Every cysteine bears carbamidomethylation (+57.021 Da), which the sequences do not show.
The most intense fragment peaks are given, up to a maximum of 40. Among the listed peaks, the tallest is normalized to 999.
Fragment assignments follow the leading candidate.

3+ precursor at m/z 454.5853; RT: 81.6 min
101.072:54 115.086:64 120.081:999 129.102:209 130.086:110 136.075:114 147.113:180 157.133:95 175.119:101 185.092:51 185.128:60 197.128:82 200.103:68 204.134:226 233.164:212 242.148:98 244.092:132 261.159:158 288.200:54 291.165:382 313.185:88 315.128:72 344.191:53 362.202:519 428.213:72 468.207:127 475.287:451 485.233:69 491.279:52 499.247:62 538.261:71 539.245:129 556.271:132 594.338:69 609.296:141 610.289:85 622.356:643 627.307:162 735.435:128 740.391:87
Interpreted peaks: 101.072: a1; 120.081: Imm-F; 129.102: y1-H2O; 130.086: y1-NH3; 147.113: y1; 157.133: internal LA-CO; 185.128: internal LA; 200.103: internal GAA; 204.134: y2; 233.164: internal LF-CO; 242.148: b2; 244.092: internal ADG; 261.159: internal LF; 291.165: y3; 313.185: b3; 315.128: internal ADGA; 344.191: y4-H2O; 362.202: y4; 428.213: b4; 468.207: b5-NH3; 475.287: y5; 485.233: b5; 538.261: b6-H2O; 539.245: b6-NH3; 556.271: b6; 609.296: b7-H2O; 610.289: b7-NH3; 622.356: y6; 627.307: b7; 735.435: y7; 740.391: b8
Leading candidate: QLADGAALFLASGK
How sure: confident, 99%
Other contenders: n/a
Formula: C61H100N16O19
Calculated mass: 1360.7351 Da
Precursor error: -0.7 ppm
Explained intensity: 90%
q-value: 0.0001
Stretches of unproven order: Q1-L2

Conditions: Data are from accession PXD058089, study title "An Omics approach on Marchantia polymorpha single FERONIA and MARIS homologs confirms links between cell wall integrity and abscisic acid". Organism of origin: Marchantia polymorpha. Sample details: run type: fraction series; material: thallus with rhizoids; pooled conditions: Tak-1, Tak-2, Mpfer-1, Mpmri-1; extract: strong cation exchange fractionation; fraction: SCX fraction 7. Peptides were generated by digestion with trypsin. Mass spectrometer Q Exactive Plus, fragmentation HCD.